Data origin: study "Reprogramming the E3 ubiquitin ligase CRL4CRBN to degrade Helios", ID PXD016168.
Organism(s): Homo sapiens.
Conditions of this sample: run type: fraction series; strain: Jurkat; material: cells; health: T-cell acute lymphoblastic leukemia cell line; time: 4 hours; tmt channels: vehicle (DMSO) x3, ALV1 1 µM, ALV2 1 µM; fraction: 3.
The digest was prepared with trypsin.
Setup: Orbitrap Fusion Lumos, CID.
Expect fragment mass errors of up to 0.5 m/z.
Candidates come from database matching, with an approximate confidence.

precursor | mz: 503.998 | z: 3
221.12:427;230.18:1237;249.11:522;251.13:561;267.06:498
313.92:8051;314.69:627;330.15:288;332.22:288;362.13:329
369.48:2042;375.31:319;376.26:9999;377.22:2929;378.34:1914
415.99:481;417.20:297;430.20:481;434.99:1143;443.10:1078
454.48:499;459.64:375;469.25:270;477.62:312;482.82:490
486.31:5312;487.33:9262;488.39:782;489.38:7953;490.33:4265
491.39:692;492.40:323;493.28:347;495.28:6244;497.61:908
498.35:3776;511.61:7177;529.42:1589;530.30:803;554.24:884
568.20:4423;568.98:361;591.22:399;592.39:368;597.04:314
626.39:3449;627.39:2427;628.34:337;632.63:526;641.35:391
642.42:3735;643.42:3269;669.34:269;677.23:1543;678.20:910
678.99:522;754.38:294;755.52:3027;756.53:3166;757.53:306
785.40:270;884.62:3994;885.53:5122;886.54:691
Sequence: [TMT6plex]-SIVLLEHLK[TMT6plex]
Probability: 99%
Share of listed intensity explained: 52% | Protein: Polynucleotide 5'-hydroxyl-kinase NOL9 (NOL9, Q5SY16) | Residues: 220-228 | Species: Homo sapiens | Residues the ladder does not order: S1-I2, L5-E6
Peak identities:
| m/z | ion |
|---|---|
| 376.26 | y1 |
| 489.38 | y2 |
| 626.39 | y3 |
| 313.92 | y3²⁺ |
| 434.99 | y5²⁺ |
| 430.20 | b2 |
| 529.42 | b3 |
| 642.42 | b4 |
| 884.62 | b6 |
| 443.10 | b6²⁺ |
| 511.61 | b7²⁺ |
| 568.20 | b8²⁺ |
| 369.48 | b5-H2O²⁺ or y4-H2O²⁺ |
| 755.52 | b5 or y4 |
| 498.35 | prec-H2O³⁺ |
| 377.22 | y1+i |